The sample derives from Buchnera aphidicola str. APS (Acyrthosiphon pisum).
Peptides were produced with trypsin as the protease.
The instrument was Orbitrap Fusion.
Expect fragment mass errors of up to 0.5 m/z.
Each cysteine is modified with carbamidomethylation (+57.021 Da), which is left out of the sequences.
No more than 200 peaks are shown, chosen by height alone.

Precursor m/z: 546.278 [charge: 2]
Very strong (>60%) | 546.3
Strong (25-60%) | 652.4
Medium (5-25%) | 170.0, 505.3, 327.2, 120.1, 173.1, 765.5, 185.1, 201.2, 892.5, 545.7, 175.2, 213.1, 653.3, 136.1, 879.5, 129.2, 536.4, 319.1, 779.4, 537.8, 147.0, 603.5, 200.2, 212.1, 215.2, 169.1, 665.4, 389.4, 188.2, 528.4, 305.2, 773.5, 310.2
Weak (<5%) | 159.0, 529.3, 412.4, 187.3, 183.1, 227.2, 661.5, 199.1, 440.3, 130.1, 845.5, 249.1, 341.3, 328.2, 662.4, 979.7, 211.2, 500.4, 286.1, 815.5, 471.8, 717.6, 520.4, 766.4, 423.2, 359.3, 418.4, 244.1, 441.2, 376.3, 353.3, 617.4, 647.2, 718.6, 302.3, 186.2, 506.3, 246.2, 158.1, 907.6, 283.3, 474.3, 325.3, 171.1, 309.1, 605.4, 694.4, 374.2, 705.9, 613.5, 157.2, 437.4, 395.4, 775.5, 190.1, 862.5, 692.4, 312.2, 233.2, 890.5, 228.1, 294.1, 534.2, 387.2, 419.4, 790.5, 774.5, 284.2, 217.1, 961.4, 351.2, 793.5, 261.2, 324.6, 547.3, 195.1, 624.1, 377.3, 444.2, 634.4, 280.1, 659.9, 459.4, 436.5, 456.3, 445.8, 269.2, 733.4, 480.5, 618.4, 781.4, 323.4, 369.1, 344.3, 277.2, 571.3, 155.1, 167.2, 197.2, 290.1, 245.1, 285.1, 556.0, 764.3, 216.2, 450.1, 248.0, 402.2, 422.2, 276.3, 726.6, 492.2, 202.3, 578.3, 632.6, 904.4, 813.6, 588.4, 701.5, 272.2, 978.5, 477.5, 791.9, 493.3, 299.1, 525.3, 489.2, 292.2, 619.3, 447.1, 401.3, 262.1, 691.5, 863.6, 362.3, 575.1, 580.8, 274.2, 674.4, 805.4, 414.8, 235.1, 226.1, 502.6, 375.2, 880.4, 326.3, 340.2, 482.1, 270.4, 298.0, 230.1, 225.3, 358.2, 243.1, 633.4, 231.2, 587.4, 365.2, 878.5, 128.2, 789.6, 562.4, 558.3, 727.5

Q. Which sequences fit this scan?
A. DPNIFSVSGR (confidence 0.99)

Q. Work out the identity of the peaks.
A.
120.1	imm(F)
175.2	y1
185.1	a2
195.1	b2-H2O
213.1	b2
215.2	y2-NH3
299.1	a3
310.2	b3-NH3
319.1	y3
327.2	b3
418.4	y4
422.2	b4-H2O
423.2	b4-NH3
505.3	y5
506.3	y5 iso1
652.4	y6
653.3	y6 iso1
674.4	b6
765.5	y7
766.4	y7 iso1
773.5	b7
774.5	b7 iso1
879.5	y8
880.4	y8 iso1

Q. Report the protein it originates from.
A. Large ribosomal subunit assembly factor BipA (bipA, P57508), residues 352 to 361.

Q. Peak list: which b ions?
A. b2, b3, b6 and b7.

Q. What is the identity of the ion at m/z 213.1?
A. What appears at m/z 213.1 is b2, namely the first 2 residues (DP), charge 1+.

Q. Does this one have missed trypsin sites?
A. No.